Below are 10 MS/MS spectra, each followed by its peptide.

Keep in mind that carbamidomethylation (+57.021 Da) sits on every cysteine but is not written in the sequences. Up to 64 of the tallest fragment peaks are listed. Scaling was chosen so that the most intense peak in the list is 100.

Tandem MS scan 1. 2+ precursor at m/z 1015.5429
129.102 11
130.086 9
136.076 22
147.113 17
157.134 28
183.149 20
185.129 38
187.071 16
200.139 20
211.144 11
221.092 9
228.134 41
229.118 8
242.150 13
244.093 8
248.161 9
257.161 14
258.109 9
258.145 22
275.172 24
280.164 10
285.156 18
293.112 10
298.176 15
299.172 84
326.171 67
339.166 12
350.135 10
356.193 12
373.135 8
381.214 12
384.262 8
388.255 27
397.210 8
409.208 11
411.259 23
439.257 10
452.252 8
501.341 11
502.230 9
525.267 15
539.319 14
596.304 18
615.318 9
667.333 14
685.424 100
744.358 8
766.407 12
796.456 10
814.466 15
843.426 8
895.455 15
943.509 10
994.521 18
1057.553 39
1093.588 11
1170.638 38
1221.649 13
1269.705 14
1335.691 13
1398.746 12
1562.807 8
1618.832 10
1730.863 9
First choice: ALNLGYEVLNEEPSLLQK (confident)
Matched peaks: 685.424 [y6] | 299.172 [b3] | 228.134 [int LN] | 1057.553 [y9] | 1170.638 [y10] | 185.129 [b2] | 157.134 [a2] | 388.255 [y3] | 275.172 [y2] | 411.259 [int PSLL] | 258.145 [y2-NH3] | 136.076 [immonium Y] | 200.139 [int LN-CO] | 285.156 [int NLG] | 147.113 [y1] | 814.466 [y7] | 298.176 [int PSL] | 539.319 [int PSLLQ] | 1269.705 [y11] | 257.161 [y2-H2O] | 242.150 [int LQ] | 1398.746 [y12] | 129.102 [y1-H2O] | 501.341 [y4] | 350.135 [int GYE] | 1618.832 [y14] | 280.164 [int PSL-H2O] | 943.509 [y8] | 293.112 [int YE] | 796.456 [y7-H2O] | 615.318 [b6-NH3] | 221.092 [int GY] | 130.086 [y1-NH3] | 373.135 [int NEE] | 843.426 [b8-NH3] | 452.252 [b5-NH3] | 244.093 [int NE] | 744.358 [b7-NH3] | 229.118 [int EV]

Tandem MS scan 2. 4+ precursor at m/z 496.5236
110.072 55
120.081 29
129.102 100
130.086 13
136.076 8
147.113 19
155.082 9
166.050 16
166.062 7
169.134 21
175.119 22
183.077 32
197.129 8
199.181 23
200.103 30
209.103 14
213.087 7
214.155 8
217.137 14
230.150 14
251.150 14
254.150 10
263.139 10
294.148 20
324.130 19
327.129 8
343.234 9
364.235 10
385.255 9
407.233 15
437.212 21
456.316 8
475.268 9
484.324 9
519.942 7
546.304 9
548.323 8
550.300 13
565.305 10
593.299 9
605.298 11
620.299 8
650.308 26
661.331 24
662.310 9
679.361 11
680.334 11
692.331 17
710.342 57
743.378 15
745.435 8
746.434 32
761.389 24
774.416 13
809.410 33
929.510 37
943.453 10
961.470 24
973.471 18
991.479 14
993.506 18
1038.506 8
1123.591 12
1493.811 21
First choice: AQIIHADIKPDNFLLM(+15.99)K (probable)
Matched peaks: 129.102 [y1-H2O] | 110.072 [immonium H] | 929.510 [y8-CH4SO] | 183.077 [b2-NH3] | 200.103 [b2] | 120.081 [immonium F] | 437.212 [int IHAD] | 1493.811 [y13-CH4SO] | 294.148 [y2] | 324.130 [int HAD] | 147.113 [y1] | 993.506 [y8] | 407.233 [y3] | 230.150 [y2-CH4SO] | 130.086 [y1-NH3] | 364.235 [int IIH] | 343.234 [y3-CH4SO] | 546.304 [b5-NH3] | 327.129 [int PDN] | 456.316 [y4-CH4SO] | 519.942 [y13 3+]

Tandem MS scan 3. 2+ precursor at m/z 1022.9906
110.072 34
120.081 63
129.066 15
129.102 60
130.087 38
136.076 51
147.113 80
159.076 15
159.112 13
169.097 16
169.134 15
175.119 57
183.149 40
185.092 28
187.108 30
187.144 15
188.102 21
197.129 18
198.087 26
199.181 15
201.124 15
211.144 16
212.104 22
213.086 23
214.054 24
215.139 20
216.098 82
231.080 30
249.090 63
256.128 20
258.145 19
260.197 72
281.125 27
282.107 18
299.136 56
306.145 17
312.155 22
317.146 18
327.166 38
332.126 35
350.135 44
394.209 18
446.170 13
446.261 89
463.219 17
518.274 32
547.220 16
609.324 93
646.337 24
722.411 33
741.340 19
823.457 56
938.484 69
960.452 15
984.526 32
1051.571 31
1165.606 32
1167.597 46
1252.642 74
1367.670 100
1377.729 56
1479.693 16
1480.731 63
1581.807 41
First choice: NTTM(+15.99)TLDSNIDTLYGEIK (confident)
Matched peaks: 1367.670 [y12] | 609.324 [y5] | 446.261 [y4] | 216.098 [b2] | 147.113 [y1] | 1252.642 [y11] | 260.197 [y2] | 938.484 [y8] | 249.090 [int TM(+15.99)] | 129.102 [y1-H2O] | 823.457 [y7] | 299.136 [b3-H2O] | 136.076 [immonium Y] | 350.135 [int TTM(+15.99)] | 1581.807 [y14] | 130.087 [y1-NH3] | 332.126 [int TTM(+15.99)-H2O] | 722.411 [y6] | 1165.606 [y10] | 1051.571 [y9] | 231.080 [int TM(+15.99)-H2O] | 198.087 [b2-H2O] | 188.102 [a2] | 215.139 [int TL] | 317.146 [b3] | 197.129 [int TL-H2O] | 463.219 [int LYGE] | 547.220 [b5-H2O] | 187.144 [int TL-CO] | 446.170 [b4-H2O]

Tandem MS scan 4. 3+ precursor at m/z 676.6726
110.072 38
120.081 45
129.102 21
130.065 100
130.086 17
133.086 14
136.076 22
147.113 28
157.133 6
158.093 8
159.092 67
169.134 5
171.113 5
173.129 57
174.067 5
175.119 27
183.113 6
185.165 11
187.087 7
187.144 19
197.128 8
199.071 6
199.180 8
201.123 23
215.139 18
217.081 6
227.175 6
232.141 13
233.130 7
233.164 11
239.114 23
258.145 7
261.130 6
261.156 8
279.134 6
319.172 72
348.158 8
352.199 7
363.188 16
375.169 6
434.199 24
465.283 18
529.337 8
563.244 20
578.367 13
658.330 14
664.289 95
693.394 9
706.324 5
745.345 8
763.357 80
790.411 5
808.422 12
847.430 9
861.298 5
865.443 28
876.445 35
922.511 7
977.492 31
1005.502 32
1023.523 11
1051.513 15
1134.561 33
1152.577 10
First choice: HTLLLDDGWTLVTEDGSR (confident)
Matched peaks: 664.289 [y6] | 763.357 [y7] | 319.172 [y3] | 159.092 [immonium W] | 173.129 [int VT-CO] | 110.072 [immonium H] | 876.445 [y8] | 1134.561 [b10-H2O] | 977.492 [y9] | 865.443 [b8] | 175.119 [y1] | 434.199 [y4] | 201.123 [int VT] | 239.114 [b2] | 563.244 [y5] | 187.144 [int TL-CO] | 465.283 [b4] | 215.139 [int TL] | 1051.513 [b9] | 578.367 [b5] | 808.422 [b7] | 1023.523 [a9] | 1152.577 [b10] | 693.394 [b6] | 847.430 [b8-H2O] | 197.128 [int TL-H2O] | 199.180 [int LL-CO] | 158.093 [y1-NH3] | 745.345 [y7-H2O] | 352.199 [b3] | 227.175 [int LL] | 183.113 [int VT-H2O] | 790.411 [b7-H2O]

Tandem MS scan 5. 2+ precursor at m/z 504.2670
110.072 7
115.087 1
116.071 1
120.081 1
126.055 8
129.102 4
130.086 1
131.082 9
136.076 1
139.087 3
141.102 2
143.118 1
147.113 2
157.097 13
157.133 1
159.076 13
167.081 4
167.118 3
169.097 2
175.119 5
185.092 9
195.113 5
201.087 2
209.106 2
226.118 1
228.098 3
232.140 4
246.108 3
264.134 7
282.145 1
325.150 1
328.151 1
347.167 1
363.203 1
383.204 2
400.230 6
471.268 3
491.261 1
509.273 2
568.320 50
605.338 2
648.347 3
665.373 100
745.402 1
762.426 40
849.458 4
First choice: SASPPPAPQR (confident)
Matched peaks: 665.373 [y6] | 568.320 [y5] | 762.426 [y7] | 157.097 [int SP-CO] | 159.076 [b2] | 185.092 [int SP] | 131.082 [a2] | 264.134 [int SPP-H2O] | 400.230 [y3] | 175.119 [y1] | 195.113 [int PP] | 849.458 [y8] | 167.081 [int SP-H2O] | 246.108 [b3] | 167.118 [int PP-CO] | 471.268 [y4] | 228.098 [b3-H2O] | 648.347 [y6-NH3] | 169.097 [int PA] | 383.204 [y3-NH3] | 141.102 [int PA-CO] | 363.203 [int PPPA] | 282.145 [int SPP] | 226.118 [int PQ] | 325.150 [b4-H2O] | 491.261 [int PPAPQ] | 745.402 [y7-NH3]

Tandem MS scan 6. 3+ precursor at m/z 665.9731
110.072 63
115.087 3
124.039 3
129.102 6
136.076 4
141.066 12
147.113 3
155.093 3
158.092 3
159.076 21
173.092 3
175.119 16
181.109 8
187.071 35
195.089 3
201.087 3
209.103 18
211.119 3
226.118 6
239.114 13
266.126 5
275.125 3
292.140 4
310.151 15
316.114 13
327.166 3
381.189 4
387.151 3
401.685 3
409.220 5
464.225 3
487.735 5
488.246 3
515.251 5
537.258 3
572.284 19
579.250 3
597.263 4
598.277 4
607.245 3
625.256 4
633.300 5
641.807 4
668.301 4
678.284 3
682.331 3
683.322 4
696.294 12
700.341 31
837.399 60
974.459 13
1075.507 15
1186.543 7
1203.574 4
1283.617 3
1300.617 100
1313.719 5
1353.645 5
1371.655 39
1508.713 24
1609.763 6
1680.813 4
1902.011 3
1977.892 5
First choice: GEEATHAPQTHHQYYAR (confident)
Matched peaks: 1300.617 [y10] | 110.072 [immonium H] | 837.399 [y6] | 1371.655 [y11] | 187.071 [b2] | 700.341 [y5] | 1508.713 [y12] | 159.076 [a2] | 572.284 [y4] | 209.103 [int HA] | 175.119 [y1] | 1075.507 [y8] | 310.151 [int ATH] | 316.114 [b3] | 239.114 [int TH] | 974.459 [y7] | 696.294 [b7] | 181.109 [int HA-CO] | 1186.543 [y9-NH3] | 226.118 [int PQ] | 1609.763 [y13] | 266.126 [int HQ] | 409.220 [y3] | 487.735 [y7 2+] | 1353.645 [y11-H2O] | 641.807 [y10-H2O 2+] | 597.263 [a6] | 1203.574 [y9] | 683.322 [y5-NH3] | 625.256 [b6] | 668.301 [a7] | 136.076 [immonium Y] | 381.189 [int ATHA] | 292.140 [int ATH-H2O] | 1680.813 [y14] | 607.245 [b6-H2O] | 201.087 [int EA] | 211.119 [int TH-CO] | 464.225 [int PQTH] | 327.166 [int PQT] | 173.092 [int AT] | 158.092 [y1-NH3] | 387.151 [b4] | 275.125 [int HH] | 678.284 [b7-H2O]

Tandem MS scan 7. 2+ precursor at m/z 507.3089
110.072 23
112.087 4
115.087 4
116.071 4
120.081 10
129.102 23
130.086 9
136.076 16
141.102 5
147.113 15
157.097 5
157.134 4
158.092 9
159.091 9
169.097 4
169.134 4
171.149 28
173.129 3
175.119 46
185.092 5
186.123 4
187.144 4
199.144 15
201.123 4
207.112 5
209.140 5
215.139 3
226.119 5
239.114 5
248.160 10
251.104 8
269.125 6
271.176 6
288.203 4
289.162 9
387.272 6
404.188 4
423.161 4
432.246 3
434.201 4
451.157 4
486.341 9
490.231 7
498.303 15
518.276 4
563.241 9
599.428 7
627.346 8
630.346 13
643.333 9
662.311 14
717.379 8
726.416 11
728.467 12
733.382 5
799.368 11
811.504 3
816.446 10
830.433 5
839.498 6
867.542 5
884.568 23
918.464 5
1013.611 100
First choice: EREIVVLR (confident)
Matched peaks: 1013.611 [prec] | 175.119 [y1] | 884.568 [y7] | 498.303 [prec-H2O 2+] | 728.467 [y6] | 726.416 [b6] | 486.341 [y4] | 158.092 [y1-NH3] | 627.346 [b5] | 599.428 [y5] | 271.176 [y2-NH3] | 269.125 [b2-NH3] | 387.272 [y3] | 839.498 [b7] | 867.542 [y7-NH3] | 112.087 [immonium R-NH3] | 288.203 [y2] | 811.504 [a7]

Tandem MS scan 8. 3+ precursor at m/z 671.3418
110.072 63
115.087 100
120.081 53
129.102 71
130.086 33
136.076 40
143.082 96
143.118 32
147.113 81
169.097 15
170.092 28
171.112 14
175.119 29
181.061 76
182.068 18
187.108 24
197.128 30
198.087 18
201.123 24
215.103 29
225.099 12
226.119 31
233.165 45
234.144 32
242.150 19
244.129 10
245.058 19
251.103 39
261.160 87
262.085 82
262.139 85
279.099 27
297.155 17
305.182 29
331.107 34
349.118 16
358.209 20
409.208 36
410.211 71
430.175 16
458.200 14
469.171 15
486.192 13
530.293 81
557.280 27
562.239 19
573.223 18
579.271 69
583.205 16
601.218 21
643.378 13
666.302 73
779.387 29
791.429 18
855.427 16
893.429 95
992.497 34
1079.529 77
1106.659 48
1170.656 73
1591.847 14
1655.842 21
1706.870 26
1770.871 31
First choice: AAVDSSSSHPGLIM(+15.99)LPQASK (probable)
Matched peaks: 115.087 [a2] | 143.082 [b2] | 147.113 [y1] | 530.293 [y5] | 1170.656 [y11] | 129.102 [y1-H2O] | 110.072 [immonium H] | 1106.659 [y11-CH4SO] | 130.086 [y1-NH3] | 234.144 [y2] | 1770.871 [y17] | 305.182 [y3] | 1706.870 [y17-CH4SO] | 1655.842 [y16] | 242.150 [b3] | 297.155 [int PQA] | 1591.847 [y16-CH4SO] | 643.378 [y6]

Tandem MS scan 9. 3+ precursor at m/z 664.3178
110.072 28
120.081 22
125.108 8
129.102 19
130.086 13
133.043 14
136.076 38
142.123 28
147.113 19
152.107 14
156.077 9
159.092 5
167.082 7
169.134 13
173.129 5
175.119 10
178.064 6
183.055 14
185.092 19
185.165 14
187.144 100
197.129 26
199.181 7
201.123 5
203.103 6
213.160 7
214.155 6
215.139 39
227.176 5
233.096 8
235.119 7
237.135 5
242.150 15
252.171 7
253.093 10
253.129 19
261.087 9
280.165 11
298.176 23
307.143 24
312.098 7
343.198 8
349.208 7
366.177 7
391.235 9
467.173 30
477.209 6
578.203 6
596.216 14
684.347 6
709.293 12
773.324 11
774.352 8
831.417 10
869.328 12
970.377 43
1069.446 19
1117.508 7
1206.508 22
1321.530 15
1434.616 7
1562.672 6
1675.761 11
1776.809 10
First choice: LTTLQIDHVTCLECCK (confident)
Matched peaks: 187.144 [a2] | 970.377 [y7] | 215.139 [b2] | 467.173 [y3] | 110.072 [immonium H] | 197.129 [b2-H2O] | 307.143 [y2] | 298.176 [b3-H2O] | 1206.508 [y9] | 147.113 [y1] | 1069.446 [y8] | 185.092 [int TT-H2O] | 129.102 [y1-H2O] | 1321.530 [y10] | 242.150 [int LQ] | 596.216 [y4] | 133.043 [immonium C(cam)] | 130.086 [y1-NH3] | 869.328 [y6] | 709.293 [y5] | 1675.761 [y13] | 773.324 [y12-NH3 2+] | 1776.809 [y14] | 253.093 [int DH] | 343.198 [int TLQ] | 366.177 [int IDH] | 1434.616 [y11] | 1562.672 [y12] | 203.103 [int TT] | 214.155 [int LQ-CO] | 578.203 [y4-H2O] | 173.129 [int VT-CO] | 237.135 [int HV] | 201.123 [int VT]

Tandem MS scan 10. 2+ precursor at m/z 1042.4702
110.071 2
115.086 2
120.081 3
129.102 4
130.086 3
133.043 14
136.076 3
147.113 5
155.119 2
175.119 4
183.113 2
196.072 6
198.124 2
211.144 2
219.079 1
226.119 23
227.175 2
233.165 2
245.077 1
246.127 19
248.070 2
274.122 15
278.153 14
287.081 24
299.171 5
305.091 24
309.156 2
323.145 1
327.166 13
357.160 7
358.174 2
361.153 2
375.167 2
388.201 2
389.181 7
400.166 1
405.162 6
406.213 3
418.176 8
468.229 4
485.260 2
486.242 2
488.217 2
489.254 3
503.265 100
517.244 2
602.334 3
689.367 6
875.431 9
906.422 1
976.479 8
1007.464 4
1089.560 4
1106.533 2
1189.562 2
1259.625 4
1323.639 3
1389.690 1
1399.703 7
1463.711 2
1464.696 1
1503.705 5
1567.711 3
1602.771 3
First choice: GSCIVDESM(+15.99)LTGESVPQMK (confident)
Matched peaks: 503.265 [y4] | 287.081 [b3-H2O] | 305.091 [b3] | 226.119 [int PQ] | 246.127 [int CI-CO] | 274.122 [int CI] | 133.043 [immonium C(cam)] | 278.153 [y2] | 875.431 [y8] | 976.479 [y9] | 418.176 [b4] | 357.160 [int PQM] | 689.367 [y6] | 1503.705 [y14-CH4SO] | 147.113 [y1] | 1259.625 [y12-CH4SO] | 129.102 [y1-H2O] | 1089.560 [y10] | 602.334 [y5] | 1567.711 [y14] | 406.213 [y3] | 130.086 [y1-NH3] | 1323.639 [y12] | 1602.771 [y15-CH4SO] | 489.254 [a5] | 248.070 [int SC] | 198.124 [int PQ-CO] | 486.242 [y4-NH3] | 488.217 [int CIVD] | 388.201 [y3-H2O] | 517.244 [b5] | 361.153 [int SCI] | 245.077 [int DE] | 400.166 [b4-H2O]

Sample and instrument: Species in the dataset: Spodoptera frugiperda and Trichoplusia ni. The proteins were cleaved with trypsin. Note that fragments of known charge are reported as if singly charged.